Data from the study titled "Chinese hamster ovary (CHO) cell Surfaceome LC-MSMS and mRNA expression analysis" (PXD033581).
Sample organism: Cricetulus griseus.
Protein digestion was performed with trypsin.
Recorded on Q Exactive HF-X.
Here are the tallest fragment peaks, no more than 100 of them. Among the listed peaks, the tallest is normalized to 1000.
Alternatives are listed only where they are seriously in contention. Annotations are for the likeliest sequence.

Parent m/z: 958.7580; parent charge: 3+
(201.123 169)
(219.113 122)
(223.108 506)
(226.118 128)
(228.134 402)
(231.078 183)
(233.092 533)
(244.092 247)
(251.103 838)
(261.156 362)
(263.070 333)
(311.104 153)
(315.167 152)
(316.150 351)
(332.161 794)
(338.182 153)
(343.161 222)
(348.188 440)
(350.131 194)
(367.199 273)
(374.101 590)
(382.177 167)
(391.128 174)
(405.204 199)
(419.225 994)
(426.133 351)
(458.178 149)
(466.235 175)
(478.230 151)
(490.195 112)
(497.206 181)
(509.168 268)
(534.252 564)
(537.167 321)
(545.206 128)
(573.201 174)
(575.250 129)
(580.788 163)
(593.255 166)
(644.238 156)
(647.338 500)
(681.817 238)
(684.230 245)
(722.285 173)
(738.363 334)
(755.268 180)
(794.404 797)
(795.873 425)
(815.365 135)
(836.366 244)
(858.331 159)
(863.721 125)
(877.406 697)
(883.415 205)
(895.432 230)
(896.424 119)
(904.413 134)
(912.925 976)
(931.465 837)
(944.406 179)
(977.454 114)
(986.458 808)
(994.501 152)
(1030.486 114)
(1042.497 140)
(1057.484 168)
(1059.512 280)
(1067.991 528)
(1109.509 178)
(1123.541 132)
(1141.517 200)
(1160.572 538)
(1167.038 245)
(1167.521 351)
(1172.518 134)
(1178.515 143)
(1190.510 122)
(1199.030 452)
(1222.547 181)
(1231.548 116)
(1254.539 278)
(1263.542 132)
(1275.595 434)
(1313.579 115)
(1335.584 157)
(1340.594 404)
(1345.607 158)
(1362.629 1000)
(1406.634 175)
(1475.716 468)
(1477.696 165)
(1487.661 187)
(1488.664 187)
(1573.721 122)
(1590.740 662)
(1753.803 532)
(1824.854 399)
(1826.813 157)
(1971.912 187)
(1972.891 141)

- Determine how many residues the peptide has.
  The peptide is 24 residues long.

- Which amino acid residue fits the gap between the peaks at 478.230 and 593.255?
  The distance between the peaks is 115.025, which fits the residue mass of aspartate (D), 115.027.

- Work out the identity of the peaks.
  201.123 internal LS, 219.113 internal FA, 223.108 a2, 228.134 internal VQ, 233.092 b2-18, 244.092 internal QD, 251.103 b2, 261.156 y2, 263.070 internal DM[Oxidation], 311.104 internal M[Oxidation]Y, 315.167 y6-18^2, 316.150 internal N[Deamidated]LS, 332.161 b3-18, 343.161 internal VQD, 348.188 y3, 382.177 internal YFA, 391.128 internal QDM[Oxidation], 419.225 y4, 426.133 internal DM[Oxidation]Y, 458.178 internal M[Oxidation]YF, 466.235 y8^2, 478.230 b4, 490.195 internal VQDM[Oxidation], 497.206 internal FAYN[Deamidated], 534.252 y5, 573.201 internal DM[Oxidation]YF, 575.250 b5-18, 580.788 y10^2, 593.255 b5, 647.338 y6, 681.817 y12^2, 722.285 b6-18, 738.363 y13^2, 794.404 y7, 795.873 y14^2, 877.406 y15^2, 904.413 y16-17^2, 912.925 y16^2, 931.465 y8, 977.454 y17-18^2, 986.458 y17^2, 1042.497 y9-17, 1067.991 y18^2, 1109.509 y19-64^2, 1141.517 y19^2, 1160.572 y10, 1190.510 y20-17^2, 1199.030 y20^2, 1254.539 y21-17^2, 1275.595 y11, 1345.607 y12-17, 1362.629 y12, 1475.716 y13, 1573.721 y14-17, 1590.740 y14, 1753.803 y15, 1824.854 y16, 1971.912 y17

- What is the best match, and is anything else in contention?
  YSVQDM[Oxidation]YFAYN[Deamidated]LSDTQHFLN[Deamidated]ASNK, probability 0.99

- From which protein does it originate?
  Lysosome-associated membrane glycoprotein 1 (LAMP1, P49129), residues 106 to 129; number of other genes with the same peptide: 1.